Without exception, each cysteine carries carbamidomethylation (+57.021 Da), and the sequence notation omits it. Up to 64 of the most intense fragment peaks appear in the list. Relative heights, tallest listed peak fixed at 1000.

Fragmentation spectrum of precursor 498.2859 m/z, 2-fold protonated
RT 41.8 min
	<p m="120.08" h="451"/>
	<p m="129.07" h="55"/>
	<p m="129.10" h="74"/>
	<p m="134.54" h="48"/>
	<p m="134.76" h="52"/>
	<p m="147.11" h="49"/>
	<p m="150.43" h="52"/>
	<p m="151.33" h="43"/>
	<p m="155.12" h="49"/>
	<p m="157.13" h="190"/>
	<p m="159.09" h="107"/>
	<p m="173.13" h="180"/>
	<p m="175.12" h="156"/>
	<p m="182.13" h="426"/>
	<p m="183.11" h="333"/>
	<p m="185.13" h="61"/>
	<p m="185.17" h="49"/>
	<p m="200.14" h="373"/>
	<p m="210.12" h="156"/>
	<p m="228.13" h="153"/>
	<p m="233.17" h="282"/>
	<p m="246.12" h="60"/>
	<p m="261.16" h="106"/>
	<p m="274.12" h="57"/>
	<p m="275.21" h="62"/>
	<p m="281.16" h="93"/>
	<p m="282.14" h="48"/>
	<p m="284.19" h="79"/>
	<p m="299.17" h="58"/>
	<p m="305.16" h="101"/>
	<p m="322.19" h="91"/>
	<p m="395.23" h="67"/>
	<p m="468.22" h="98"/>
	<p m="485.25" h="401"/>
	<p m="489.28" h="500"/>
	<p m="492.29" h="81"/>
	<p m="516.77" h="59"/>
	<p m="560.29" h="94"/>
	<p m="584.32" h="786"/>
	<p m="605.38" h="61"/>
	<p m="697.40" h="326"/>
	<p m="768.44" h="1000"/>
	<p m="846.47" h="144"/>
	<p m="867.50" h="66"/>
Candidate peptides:
#1 QVAIVYFR (secure)
Theoretical neutral mass: 994.5600 Da
Precursor error: -2.8 ppm
Share of listed intensity explained: 68%
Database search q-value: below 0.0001
From protein: Glutathione synthetase (gss-1, Q21549)
Position in protein: 274-281
Taxon: Caenorhabditis elegans
Precursor neutral mass: 994.557 Da
Stretches of unproven order: none
What each peak is:
120.08,immonium F
157.13,int(AI-CO)
175.12,y(1)
185.13,int(AI)
200.14,a(2)
210.12,b(2)-H2O
228.13,b(2)
281.16,b(3)-H2O
282.14,b(3)-NH3
284.19,int(VAI)
299.17,b(3)
305.16,y(2)-NH3
322.19,y(2)
395.23,b(4)-NH3
468.22,y(3)-NH3
485.25,y(3)
489.28,precursor-H2O 2+
584.32,y(4)
697.40,y(5)
768.44,y(6)
867.50,y(7)

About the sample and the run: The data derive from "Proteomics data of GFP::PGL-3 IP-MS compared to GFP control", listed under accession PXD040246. The analysed material came from Caenorhabditis elegans. Sample conditions: material: embryos; treatment: heat stress (26 °C); extract: GFP-Trap immunoprecipitation. Peptides were produced with trypsin as the protease. The spectra come from Orbitrap Exploris 480, and fragmentation was by HCD.